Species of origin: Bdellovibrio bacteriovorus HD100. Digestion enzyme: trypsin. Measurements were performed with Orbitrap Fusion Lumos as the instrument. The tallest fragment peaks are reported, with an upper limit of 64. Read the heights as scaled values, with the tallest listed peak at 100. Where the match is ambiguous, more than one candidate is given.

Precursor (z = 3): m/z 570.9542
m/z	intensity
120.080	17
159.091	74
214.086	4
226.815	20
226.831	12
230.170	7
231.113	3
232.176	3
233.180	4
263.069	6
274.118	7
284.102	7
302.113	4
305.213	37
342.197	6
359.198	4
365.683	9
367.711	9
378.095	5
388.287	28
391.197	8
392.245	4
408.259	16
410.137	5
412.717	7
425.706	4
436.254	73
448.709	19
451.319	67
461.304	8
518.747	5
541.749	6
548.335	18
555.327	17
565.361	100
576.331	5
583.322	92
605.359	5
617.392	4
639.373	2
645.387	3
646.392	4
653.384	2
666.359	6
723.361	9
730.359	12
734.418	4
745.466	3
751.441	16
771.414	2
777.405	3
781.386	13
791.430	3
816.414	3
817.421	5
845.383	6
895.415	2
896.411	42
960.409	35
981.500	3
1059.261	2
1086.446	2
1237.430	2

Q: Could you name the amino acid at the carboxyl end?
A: K, that is, lysine.

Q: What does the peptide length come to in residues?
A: Its length is 8 residues.

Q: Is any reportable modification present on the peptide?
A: Yes. Reportable: a TMTpro tag on the N-terminus, oxidation on M3 and a TMTpro tag on K8.

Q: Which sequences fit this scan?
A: [TMTpro]-MFM[Oxidation]DDWNK[TMTpro] (prob. 0.99)

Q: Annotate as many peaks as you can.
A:
m/z 451.32: y1
m/z 565.36: y2
m/z 751.44: y3
m/z 981.50: y5
m/z 436.25: b1
m/z 583.32: b2
m/z 730.36: b3
m/z 845.38: b4
m/z 960.41: b5
m/z 548.34: y2-NH3
m/z 734.42: y3-NH3
m/z 367.71: y3-NH3++
m/z 666.36: b3-CH4SO
m/z 781.39: b4-CH4SO
m/z 896.41: b5-CH4SO
m/z 408.26: a1
m/z 555.33: a2
m/z 263.07: int M[Oxidation]D
m/z 274.12: int DW-CO
m/z 302.11: int DW
m/z 378.10: int M[Oxidation]DD
m/z 410.14: int FM[Oxidation]D
m/z 120.08: immonium F
m/z 159.09: immonium W
m/z 305.21: intact tag

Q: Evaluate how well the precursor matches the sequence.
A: Expected m/z 570.9540; deviation +0.3 ppm.

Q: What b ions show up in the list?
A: b1, b2, b3, b4 and b5.